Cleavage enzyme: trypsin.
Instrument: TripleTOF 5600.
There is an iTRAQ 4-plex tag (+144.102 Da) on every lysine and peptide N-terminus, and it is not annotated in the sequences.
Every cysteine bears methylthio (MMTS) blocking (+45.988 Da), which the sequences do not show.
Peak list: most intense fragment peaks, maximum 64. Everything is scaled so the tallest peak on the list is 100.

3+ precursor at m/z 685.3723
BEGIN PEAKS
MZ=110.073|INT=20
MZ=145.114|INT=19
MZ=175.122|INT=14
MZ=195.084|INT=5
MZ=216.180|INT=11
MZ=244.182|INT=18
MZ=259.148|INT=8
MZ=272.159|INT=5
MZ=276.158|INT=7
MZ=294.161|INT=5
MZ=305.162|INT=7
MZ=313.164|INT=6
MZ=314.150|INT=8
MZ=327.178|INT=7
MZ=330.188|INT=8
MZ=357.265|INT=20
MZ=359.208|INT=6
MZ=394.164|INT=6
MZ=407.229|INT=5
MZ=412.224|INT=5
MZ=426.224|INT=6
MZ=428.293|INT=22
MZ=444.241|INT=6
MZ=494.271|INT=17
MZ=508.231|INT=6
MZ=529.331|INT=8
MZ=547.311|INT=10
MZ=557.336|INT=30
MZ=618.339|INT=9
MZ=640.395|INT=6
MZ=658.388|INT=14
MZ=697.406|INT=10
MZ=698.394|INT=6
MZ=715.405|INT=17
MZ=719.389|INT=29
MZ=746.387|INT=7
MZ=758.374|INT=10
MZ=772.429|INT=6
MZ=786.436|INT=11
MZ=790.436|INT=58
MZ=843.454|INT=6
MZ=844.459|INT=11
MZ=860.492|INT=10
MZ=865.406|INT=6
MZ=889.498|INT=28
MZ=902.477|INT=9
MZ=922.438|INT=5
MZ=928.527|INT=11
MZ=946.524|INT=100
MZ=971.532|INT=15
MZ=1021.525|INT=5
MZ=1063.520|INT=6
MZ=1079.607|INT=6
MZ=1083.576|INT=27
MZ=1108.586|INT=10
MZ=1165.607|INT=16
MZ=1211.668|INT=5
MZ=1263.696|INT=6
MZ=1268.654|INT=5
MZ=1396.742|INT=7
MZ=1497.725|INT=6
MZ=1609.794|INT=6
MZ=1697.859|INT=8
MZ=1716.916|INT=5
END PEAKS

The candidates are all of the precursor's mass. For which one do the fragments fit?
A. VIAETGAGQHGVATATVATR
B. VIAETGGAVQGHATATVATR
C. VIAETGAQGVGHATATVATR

Option A.

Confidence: 99%
Labelled peaks: 110.073 (imm(H)); 175.122 (y1); 216.180 (a1); 244.182 (b1); 272.159 (internal VAT); 357.265 (b2); 428.293 (b3); 547.311 (y5); 557.336 (b4); 658.388 (b5); 697.406 (b6-H2O); 715.405 (b6); 719.389 (y7); 772.429 (y8-H2O); 786.436 (b7); 790.436 (y8); 843.454 (b8); 889.498 (y9); 928.527 (y10-H2O); 946.524 (y10); 971.532 (b9); 1083.576 (y11); 1108.586 (b10); 1165.607 (b11); 1211.668 (y12); 1268.654 (y13); 1396.742 (y15); 1609.794 (y17-NH3); 1697.859 (y18)